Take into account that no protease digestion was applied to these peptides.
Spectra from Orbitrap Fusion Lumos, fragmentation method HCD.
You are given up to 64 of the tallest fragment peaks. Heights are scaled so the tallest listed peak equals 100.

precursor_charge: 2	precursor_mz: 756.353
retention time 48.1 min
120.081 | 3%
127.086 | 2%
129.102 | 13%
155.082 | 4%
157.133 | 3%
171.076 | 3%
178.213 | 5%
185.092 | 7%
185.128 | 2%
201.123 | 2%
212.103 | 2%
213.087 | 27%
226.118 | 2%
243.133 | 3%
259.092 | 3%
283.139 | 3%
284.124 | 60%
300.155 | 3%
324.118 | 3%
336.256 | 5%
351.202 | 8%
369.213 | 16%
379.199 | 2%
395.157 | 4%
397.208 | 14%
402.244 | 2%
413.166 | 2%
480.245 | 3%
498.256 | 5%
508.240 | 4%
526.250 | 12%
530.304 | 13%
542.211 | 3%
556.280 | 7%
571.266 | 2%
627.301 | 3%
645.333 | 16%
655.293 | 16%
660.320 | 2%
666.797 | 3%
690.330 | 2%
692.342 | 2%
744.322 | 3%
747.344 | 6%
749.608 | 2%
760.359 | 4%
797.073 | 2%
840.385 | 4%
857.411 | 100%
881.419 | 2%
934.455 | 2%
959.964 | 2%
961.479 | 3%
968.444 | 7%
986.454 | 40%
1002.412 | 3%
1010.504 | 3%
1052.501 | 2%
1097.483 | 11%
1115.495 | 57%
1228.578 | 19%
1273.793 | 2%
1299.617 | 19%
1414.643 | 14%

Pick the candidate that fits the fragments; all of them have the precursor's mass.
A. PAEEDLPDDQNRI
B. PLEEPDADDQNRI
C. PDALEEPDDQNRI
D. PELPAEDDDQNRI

C

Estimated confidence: 0.99
Ions assigned:
internal-AL-CO 157.133
a2 185.092
internal-AL 185.128
b2 213.087
internal-LE 243.133
internal-EE 259.092
b3 284.124
internal-DAL 300.155
a4 369.213
b4-H2O 379.199
b4 397.208
y3 402.244
a5 498.256
b5-H2O 508.240
b5 526.250
y4 530.304
a6 627.301
y5 645.333
b6 655.293
precursor-H2O++ 747.344
y6 760.359
y7-NH3 840.385
y7 857.411
y8-H2O 968.444
y8 986.454
y9-H2O 1097.483
y9 1115.495
y10 1228.578
y11 1299.617
y12 1414.643